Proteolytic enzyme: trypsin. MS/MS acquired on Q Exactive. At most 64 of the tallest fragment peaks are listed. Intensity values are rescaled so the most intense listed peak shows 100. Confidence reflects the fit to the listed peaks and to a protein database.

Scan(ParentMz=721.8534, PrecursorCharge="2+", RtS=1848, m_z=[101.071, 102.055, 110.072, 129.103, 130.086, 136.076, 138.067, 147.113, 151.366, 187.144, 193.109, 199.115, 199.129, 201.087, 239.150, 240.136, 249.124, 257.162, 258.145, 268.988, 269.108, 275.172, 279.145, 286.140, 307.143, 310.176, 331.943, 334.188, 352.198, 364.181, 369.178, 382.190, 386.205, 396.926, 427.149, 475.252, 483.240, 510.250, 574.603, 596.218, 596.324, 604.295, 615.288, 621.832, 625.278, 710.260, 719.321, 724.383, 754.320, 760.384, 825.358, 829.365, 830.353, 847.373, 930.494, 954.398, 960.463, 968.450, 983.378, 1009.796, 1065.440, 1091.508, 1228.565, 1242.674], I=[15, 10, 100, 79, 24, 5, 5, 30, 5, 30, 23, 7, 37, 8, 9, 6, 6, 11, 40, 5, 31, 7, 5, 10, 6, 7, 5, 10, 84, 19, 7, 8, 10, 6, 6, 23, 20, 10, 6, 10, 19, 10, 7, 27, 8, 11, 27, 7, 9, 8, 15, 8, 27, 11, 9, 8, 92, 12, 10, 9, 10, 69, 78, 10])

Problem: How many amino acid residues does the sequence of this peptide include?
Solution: The peptide has 12 residues.

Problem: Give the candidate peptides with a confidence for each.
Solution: TIHMLQDEAEQK [99%]

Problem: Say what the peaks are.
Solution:
147.113 → y1 +K
275.172 → y2 +Q
475.252 → y4 +AE
604.295 → y5 +E
719.321 → y6 +D
847.373 → y7 +Q
960.463 → y8 +L
1091.508 → y9 +M
1228.565 → y10 +H
352.198 → b3 +TIH
483.240 → b4 +M
596.324 → b5 +L
724.383 → b6 +Q
968.450 → b8 +DE
129.103 → y1-H2O
130.086 → y1-NH3
257.162 → y2-H2O
258.145 → y2-NH3
386.205 → y3-H2O
829.365 → y7-H2O
830.353 → y7-NH3
334.188 → b3-H2O
187.144 → a2
201.087 → internal EA
269.108 → internal HM
382.190 → internal IHM
510.250 → internal HMLQ
101.071 → imm(Q)
102.055 → imm(E)
110.072 → imm(H)

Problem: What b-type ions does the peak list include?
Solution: b3, b4, b5, b6 and b8.